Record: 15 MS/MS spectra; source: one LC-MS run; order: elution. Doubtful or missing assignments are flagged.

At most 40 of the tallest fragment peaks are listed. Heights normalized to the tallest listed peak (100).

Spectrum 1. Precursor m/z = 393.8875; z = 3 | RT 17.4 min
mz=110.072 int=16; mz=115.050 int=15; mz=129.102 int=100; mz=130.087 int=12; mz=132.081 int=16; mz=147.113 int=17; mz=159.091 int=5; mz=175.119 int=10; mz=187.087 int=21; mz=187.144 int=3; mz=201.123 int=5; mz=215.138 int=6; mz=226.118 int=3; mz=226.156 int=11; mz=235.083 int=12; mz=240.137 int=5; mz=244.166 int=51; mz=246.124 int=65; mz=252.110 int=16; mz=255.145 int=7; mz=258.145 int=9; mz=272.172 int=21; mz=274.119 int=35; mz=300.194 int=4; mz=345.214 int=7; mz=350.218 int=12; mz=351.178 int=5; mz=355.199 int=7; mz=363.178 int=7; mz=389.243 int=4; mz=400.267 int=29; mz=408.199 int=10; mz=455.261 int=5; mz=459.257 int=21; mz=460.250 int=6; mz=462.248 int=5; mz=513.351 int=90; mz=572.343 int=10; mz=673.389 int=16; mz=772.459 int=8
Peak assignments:
- 110.072: immonium H
- 129.102: a1
- 130.087: y1-17
- 147.113: y1
- 226.156: y2-18
- 244.166: y2
- 351.178: internal-NHV
- 355.199: y3-17
- 408.199: b3
- 455.261: y8(2+)
- 459.257: y4
- 572.343: y5
- 673.389: y6
- 772.459: y7
Candidate peptides:
1) (cam)-VNHVTLSQPK 70%

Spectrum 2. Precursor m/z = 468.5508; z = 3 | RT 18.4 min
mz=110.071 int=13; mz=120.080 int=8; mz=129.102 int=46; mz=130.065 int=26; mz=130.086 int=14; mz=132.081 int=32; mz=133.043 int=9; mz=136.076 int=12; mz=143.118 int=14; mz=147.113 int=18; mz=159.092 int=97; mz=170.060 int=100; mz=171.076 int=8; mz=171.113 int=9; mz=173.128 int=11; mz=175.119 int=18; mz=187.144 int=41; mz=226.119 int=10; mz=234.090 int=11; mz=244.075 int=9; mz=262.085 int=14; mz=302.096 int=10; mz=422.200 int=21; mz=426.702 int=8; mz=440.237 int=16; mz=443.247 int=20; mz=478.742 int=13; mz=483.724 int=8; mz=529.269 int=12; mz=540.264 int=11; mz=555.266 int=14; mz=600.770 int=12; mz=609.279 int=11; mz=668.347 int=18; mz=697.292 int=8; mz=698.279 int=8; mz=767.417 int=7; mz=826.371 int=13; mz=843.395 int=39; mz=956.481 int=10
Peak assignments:
- 110.071: immonium H
- 129.102: y1-18
- 130.086: y1-17
- 133.043: immonium C(cam)
- 147.113: y1
- 159.092: immonium W
- 422.200: y7(2+)
- 478.742: y8(2+)
- 529.269: y9(2+)
- 600.770: y10-17(2+)
- 609.279: y10(2+)
- 826.371: y7-17
- 843.395: y7
- 956.481: y8
Candidate peptides:
1) WC(cam)TISTH(cam)EANK 60%
2) WC(cam)TISTHE(cam)ANK 5%
Same sequence; the site is what is uncertain.

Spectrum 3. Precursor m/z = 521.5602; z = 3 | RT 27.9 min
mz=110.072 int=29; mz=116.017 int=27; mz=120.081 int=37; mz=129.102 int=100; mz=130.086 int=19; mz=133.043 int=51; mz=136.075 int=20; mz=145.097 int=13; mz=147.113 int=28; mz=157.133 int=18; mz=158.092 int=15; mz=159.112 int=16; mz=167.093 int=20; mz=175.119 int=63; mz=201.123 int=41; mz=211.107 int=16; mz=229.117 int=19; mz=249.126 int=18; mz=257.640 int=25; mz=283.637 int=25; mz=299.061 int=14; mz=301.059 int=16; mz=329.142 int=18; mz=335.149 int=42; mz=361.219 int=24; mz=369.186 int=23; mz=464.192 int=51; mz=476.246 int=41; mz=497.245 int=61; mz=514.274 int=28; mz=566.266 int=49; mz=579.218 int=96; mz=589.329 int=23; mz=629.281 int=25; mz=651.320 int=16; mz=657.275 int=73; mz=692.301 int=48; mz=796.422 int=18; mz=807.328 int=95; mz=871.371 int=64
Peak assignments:
- 133.043: immonium C(cam)
- 158.092: y1-17
- 175.119: y1
- 201.123: internal-DI-28
- 229.117: internal-DI
- 249.126: b4(2+)
- 329.142: b5(2+)
- 335.149: y2
- 369.186: b3
- 464.192: y3
- 497.245: b4
- 579.218: y4
- 629.281: a5
- 657.275: b5
- 692.301: y5
- 807.328: y6
- 871.371: b7
Candidate peptides:
1) (+26)-RGEQC(cam)VDIDEC(cam)R 85%
PTMs: an acetaldehyde adduct on the N-terminus, carbamidomethylation on C5 and carbamidomethylation on C11

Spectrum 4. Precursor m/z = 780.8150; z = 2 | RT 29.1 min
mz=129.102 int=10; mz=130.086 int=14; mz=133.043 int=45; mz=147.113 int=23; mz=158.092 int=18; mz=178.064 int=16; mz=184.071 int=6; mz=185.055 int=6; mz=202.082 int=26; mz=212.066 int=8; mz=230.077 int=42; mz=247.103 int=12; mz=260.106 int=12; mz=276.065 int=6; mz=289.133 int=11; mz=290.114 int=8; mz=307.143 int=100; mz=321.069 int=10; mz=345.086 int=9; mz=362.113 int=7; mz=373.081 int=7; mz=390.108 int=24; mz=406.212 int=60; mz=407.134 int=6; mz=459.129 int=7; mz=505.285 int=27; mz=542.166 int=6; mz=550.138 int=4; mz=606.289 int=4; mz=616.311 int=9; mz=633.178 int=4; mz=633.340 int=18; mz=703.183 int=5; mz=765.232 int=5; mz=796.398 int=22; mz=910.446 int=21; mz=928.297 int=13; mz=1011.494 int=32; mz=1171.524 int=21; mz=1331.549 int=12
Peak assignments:
- 129.102: y1-18
- 130.086: y1-17
- 133.043: immonium C(cam)
- 147.113: y1
- 202.082: a2
- 212.066: b2-18
- 230.077: b2
- 260.106: internal-VC(cam)
- 276.065: internal-DC(cam)
- 289.133: y2-18
- 290.114: y2-17
- 307.143: y2
- 321.069: internal-C(cam)C(cam)
- 362.113: a3
- 390.108: b3
- 406.212: y3
- 505.285: y4
- 550.138: b4
- 616.311: y5-17
- 633.178: b5-18
- 633.340: y5
- 765.232: b6
- 796.398: y6
- 910.446: y7
- 928.297: b7
- 1011.494: y8
- 1171.524: y9
- 1331.549: y10
Candidate peptides:
1) (cam)-GDC(cam)C(cam)TNYQVVC(cam)K 75%

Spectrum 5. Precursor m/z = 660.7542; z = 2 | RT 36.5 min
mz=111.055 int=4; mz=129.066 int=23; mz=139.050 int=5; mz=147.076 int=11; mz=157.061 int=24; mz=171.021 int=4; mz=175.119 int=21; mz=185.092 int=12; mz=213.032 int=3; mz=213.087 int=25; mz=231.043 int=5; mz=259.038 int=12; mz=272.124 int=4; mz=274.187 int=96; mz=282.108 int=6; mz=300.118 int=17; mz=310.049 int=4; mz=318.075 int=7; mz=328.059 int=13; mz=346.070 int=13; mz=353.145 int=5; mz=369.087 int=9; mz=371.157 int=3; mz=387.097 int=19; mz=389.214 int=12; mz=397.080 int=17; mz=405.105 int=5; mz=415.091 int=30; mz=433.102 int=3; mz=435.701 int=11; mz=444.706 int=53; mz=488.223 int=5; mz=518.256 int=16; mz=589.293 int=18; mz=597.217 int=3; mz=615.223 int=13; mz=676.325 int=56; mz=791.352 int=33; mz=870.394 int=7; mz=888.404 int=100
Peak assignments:
- 175.119: y1
- 185.092: internal-SP
- 213.087: internal-PD
- 231.043: a2
- 259.038: b2
- 272.124: internal-SSP
- 274.187: y2
- 282.108: internal-SPD-18
- 300.118: internal-SPD
- 318.075: a3
- 328.059: b3-18
- 346.070: b3
- 371.157: internal-PDSA
- 389.214: y3
- 405.105: a4
- 415.091: b4-18
- 433.102: b4
- 435.701: y8-18(2+)
- 444.706: y8(2+)
- 488.223: y9(2+)
- 518.256: y4
- 589.293: y5
- 615.223: internal-PDSAED
- 676.325: y6
- 791.352: y7
- 870.394: y8-18
- 888.404: y8
Candidate peptides:
1) C(pyrocam)DSSPDSAEDVR 75%

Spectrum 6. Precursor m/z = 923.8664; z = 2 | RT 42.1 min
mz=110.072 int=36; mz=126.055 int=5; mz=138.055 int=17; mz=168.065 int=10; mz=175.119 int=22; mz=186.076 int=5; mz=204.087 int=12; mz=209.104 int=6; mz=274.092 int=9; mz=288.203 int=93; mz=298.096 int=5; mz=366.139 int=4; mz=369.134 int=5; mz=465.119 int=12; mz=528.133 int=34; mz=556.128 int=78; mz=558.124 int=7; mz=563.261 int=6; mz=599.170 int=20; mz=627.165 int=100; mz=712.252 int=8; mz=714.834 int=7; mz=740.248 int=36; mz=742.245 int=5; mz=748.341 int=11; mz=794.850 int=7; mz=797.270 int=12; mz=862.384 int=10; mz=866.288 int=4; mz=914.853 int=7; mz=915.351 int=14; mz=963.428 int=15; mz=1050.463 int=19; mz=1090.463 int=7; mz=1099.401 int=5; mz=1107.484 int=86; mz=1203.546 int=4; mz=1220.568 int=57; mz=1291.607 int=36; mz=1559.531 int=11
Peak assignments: nothing assigned
Candidate peptides: unknown

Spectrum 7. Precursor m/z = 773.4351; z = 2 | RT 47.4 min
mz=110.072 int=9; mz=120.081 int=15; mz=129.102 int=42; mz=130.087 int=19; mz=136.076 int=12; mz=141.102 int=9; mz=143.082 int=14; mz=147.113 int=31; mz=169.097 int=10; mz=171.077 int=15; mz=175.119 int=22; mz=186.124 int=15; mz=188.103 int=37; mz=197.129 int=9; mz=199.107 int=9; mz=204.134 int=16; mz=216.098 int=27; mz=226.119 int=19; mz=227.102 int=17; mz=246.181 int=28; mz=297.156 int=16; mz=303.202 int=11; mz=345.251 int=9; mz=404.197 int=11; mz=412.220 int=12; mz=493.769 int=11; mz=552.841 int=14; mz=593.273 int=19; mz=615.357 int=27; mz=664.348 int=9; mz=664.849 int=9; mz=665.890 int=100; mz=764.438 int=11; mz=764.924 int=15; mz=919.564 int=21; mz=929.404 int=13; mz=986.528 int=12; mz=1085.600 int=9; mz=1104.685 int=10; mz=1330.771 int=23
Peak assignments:
- 129.102: y1-18
- 130.087: y1-17
- 136.076: immonium Y
- 147.113: y1
- 188.103: a2
- 199.107: internal-TP
- 216.098: b2
- 227.102: internal-PE
- 246.181: y2
- 345.251: y3
- 412.220: internal-PEK(cam)
- 552.841: y10(2+)
- 665.890: y12(2+)
- 764.438: prec-18(2+)
- 764.924: prec-17(2+)
- 919.564: y9
- 1104.685: y10
- 1330.771: y12
Candidate peptides:
1) NTPEK(cam)GYLAVAVVK 40%

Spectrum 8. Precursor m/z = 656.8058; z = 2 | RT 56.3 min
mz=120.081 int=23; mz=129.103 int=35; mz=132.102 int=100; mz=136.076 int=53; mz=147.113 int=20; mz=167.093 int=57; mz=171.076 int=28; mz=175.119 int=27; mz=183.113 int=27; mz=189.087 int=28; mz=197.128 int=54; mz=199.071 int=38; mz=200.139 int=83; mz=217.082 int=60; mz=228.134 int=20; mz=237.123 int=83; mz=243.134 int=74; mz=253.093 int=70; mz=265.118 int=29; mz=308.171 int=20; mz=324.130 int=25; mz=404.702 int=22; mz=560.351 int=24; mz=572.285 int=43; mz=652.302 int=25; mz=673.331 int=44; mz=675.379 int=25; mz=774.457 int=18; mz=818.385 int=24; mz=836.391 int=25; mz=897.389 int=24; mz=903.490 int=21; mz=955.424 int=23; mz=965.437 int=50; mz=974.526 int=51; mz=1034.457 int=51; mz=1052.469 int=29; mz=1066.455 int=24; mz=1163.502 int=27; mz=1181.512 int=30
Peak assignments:
- 132.102: y1
- 136.076: immonium Y
- 189.087: internal-ES-28
- 199.071: internal-ES-18
- 217.082: internal-ES
- 237.123: a2
- 243.134: y2-18
- 265.118: b2
- 308.171: internal-LH(cam)
- 572.285: b4
- 673.331: b5
- 818.385: b6-18
- 836.391: b6
- 965.437: b7
- 1034.457: b8-18
- 1052.469: b8
- 1163.502: b9-18
- 1181.512: b9
Candidate peptides:
1) TYLH(cam)TYESEI 70%

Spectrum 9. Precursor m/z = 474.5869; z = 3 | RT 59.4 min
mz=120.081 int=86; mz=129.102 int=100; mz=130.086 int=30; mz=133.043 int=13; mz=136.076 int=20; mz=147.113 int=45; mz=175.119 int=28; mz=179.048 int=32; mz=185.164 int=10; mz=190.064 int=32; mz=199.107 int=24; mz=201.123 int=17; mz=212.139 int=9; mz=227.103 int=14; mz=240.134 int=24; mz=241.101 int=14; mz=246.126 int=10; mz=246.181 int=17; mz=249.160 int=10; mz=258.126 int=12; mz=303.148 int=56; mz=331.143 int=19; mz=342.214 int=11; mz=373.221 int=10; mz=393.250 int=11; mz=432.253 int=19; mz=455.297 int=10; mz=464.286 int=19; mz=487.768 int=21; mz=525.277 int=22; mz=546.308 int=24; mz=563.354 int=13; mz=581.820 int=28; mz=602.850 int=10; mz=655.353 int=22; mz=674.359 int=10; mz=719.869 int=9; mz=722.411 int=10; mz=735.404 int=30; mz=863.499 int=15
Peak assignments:
- 120.081: immonium F
- 129.102: y1-18
- 130.086: y1-17
- 133.043: immonium C(cam)
- 147.113: y1
- 190.064: a1
- 246.181: y2
- 303.148: a2
- 331.143: b2
- 393.250: y3
- 432.253: y8(2+)
- 464.286: y4
- 487.768: y9-18(2+)
- 546.308: y10(2+)
- 563.354: y5
- 602.850: y11(2+)
- 735.404: y7
- 863.499: y8
Candidate peptides:
1) (cam)-C(cam)LVEKGDVAFVK 90%
PTMs: carbamidomethylation on the N-terminus and carbamidomethylation on C1 | Chemical formula: C63H104N16O19S

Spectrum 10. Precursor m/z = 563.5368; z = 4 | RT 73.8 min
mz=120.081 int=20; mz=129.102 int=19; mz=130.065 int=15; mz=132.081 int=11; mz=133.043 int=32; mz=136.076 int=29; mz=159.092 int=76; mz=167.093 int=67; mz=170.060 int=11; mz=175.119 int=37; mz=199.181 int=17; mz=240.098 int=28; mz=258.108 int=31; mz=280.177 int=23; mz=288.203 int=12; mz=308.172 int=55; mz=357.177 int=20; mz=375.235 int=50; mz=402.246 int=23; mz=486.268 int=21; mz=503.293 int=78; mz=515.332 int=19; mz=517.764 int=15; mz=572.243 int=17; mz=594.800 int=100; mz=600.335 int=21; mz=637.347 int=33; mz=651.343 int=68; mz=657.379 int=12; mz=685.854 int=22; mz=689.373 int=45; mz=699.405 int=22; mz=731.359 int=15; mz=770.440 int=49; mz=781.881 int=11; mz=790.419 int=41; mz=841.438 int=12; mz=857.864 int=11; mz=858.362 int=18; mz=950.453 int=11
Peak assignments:
- 133.043: immonium C(cam)
- 159.092: immonium W
- 167.093: a1
- 175.119: y1
- 280.177: a2
- 288.203: y2
- 308.172: b2
- 375.235: y3
- 486.268: y4-17
- 503.293: y4
- 517.764: b8(2+)
- 594.800: b10(2+)
- 651.343: b11(2+)
- 689.373: y5
- 731.359: b12(2+)
- 781.881: b13(2+)
- 790.419: y6
- 950.453: y7
Candidate peptides:
1) H(cam)LAC(cam)LPREPGLC(cam)TWQSLR 45%
2) (cam)-HLAC(cam)LPREPGLC(cam)TWQSLR 30%
Same sequence; the site is what is uncertain.

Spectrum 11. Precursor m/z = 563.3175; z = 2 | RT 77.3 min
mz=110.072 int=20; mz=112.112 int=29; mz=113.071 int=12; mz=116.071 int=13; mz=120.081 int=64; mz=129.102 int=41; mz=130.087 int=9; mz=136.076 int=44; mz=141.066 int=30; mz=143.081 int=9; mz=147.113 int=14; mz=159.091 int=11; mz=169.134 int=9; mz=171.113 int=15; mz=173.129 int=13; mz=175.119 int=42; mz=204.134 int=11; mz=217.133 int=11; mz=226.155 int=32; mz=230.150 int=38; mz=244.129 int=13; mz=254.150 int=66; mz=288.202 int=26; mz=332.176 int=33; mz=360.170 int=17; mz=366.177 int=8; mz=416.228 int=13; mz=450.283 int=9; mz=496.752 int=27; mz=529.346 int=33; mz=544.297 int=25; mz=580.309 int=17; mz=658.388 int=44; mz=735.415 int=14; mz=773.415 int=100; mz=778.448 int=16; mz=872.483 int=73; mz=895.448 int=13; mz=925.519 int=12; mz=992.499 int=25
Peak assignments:
- 113.071: a2
- 141.066: b2
- 171.113: internal-GI
- 175.119: y1
- 226.155: a3
- 254.150: b3
- 288.202: y2
- 529.346: y5
- 658.388: y6
- 773.415: y7
- 872.483: y8
Candidate peptides:
1) (+26)-GGIVDEGALLR 85%
PTMs: an acetaldehyde adduct on the N-terminus

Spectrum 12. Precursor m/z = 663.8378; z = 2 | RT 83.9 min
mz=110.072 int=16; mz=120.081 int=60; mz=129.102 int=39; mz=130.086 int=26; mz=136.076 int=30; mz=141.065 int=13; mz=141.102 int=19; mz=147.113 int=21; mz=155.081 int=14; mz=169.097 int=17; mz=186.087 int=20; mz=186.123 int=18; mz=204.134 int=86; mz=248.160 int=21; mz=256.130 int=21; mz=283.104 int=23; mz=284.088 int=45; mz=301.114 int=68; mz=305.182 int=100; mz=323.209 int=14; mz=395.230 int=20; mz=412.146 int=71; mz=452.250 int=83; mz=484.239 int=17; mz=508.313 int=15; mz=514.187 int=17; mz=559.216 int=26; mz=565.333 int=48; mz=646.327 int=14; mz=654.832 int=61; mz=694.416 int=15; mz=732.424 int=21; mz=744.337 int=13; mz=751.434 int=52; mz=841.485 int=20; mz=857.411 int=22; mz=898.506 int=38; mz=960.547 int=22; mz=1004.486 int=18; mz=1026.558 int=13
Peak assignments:
- 120.081: immonium F
- 186.087: internal-GQ
- 186.123: y1-18
- 204.134: y1
- 283.104: b3-18
- 284.088: b3-17
- 301.114: b3
- 305.182: y2
- 412.146: b4-17
- 452.250: y3
- 559.216: b5-17
- 565.333: y4
- 654.832: prec-18(2+)
- 744.337: b7-18
- 751.434: y6
- 857.411: b8-18
- 898.506: y7
- 1004.486: b9-18
- 1026.558: y8
Candidate peptides:
1) QDGQFSVLFTK(cam) 35%

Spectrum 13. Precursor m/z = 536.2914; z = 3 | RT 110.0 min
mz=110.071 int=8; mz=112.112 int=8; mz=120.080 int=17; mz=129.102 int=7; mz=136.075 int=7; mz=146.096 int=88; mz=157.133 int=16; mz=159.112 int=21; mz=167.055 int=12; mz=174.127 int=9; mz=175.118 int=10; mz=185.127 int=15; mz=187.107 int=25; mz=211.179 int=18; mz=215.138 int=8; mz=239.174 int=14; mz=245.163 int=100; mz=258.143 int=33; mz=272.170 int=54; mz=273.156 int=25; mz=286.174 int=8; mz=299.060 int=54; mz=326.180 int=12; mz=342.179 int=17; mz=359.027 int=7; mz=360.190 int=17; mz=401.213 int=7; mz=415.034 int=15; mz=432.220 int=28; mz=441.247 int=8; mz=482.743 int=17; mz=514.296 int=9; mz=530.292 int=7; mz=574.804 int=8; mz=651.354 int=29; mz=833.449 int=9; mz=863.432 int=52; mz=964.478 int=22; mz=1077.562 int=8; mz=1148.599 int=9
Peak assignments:
- 110.071: immonium H
- 120.080: immonium F
- 157.133: internal-AI-28
- 159.112: internal-SV-28
- 175.118: y1
- 185.127: internal-AI
- 187.107: internal-SV
- 215.138: internal-IT
- 245.163: a2
- 258.143: internal-SVA
- 272.170: y2
- 273.156: b2
- 286.174: internal-AIT
- 326.180: y5(2+)
- 342.179: b3-18
- 360.190: b3
- 401.213: y3
- 432.220: y7(2+)
- 441.247: b4-18
- 482.743: y8(2+)
- 514.296: y4
- 530.292: b5
- 574.804: y10(2+)
- 651.354: y5
- 863.432: y7
- 964.478: y8
- 1077.562: y9
- 1148.599: y10
Candidate peptides:
1) (+26)-VFSVAITPDHLEPR 85%
PTMs: an acetaldehyde adduct on the N-terminus

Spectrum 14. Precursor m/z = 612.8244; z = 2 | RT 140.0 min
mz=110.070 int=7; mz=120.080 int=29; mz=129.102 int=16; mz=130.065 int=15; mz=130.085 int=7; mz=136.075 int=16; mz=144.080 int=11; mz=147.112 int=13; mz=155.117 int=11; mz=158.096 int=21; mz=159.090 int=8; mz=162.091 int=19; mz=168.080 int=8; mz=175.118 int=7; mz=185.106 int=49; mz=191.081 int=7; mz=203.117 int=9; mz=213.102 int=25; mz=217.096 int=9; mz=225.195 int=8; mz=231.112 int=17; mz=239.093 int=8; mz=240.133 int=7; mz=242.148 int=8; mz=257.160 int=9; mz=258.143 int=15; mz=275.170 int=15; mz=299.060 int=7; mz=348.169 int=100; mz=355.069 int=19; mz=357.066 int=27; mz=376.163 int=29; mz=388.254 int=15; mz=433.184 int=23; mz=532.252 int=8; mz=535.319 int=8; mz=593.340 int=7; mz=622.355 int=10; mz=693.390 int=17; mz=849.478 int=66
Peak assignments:
- 120.080: immonium F
- 129.102: y1-18
- 130.085: y1-17
- 136.075: immonium Y
- 147.112: y1
- 159.090: immonium W
- 162.091: a1
- 242.148: internal-LQ
- 257.160: y2-18
- 258.143: y2-17
- 275.170: y2
- 348.169: a2
- 376.163: b2
- 388.254: y3
- 433.184: b3
- 532.252: b4
- 535.319: y4
- 622.355: y5
- 693.390: y6
- 849.478: y8
Candidate peptides:
1) (+26)-YWGVASFLQK 85%
PTMs: an acetaldehyde adduct on the N-terminus

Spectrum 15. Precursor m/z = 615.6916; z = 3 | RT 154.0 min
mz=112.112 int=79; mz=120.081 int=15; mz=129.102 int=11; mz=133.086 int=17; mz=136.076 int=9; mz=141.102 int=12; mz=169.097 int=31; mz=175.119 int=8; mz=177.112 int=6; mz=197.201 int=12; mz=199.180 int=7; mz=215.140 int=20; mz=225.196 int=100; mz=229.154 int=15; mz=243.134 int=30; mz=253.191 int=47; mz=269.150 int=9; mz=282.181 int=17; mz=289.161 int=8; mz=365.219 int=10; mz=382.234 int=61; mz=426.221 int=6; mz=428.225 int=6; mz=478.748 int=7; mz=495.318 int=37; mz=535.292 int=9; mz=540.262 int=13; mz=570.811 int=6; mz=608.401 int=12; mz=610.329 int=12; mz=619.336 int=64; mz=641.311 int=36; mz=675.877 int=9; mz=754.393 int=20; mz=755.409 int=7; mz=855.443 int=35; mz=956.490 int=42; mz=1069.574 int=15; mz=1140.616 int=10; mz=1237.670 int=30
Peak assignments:
- 112.112: a1
- 141.102: internal-PA-28
- 169.097: internal-PA
- 175.119: y1
- 215.140: internal-LT
- 225.196: a2
- 243.134: internal-LE
- 253.191: b2
- 282.181: internal-LPA
- 289.161: y2
- 382.234: b3
- 426.221: y3
- 428.225: y7(2+)
- 478.748: y8(2+)
- 495.318: b4
- 535.292: y9(2+)
- 540.262: y4
- 570.811: y10(2+)
- 608.401: b5
- 610.329: y11-18(2+)
- 619.336: y11(2+)
- 641.311: y5
- 675.877: y12(2+)
- 754.393: y6
- 855.443: y7
- 956.490: y8
- 1069.574: y9
- 1140.616: y10
- 1237.670: y11
Candidate peptides:
1) (+26)-ILELLPALTTLTNHNR 90%
PTMs: an acetaldehyde adduct on the N-terminus

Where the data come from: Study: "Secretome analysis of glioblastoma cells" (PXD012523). The sample was sourced from Homo sapiens. Experimental condition: strain: LN308 glioblastoma cell line; material: conditioned medium (secretome); medium: serum-free DMEM; extract: ethanol-precipitated proteins, tryptic digest. Proteins were subjected to digestion with trypsin. Spectra were acquired by HCD fragmentation; the instrument was Q Exactive.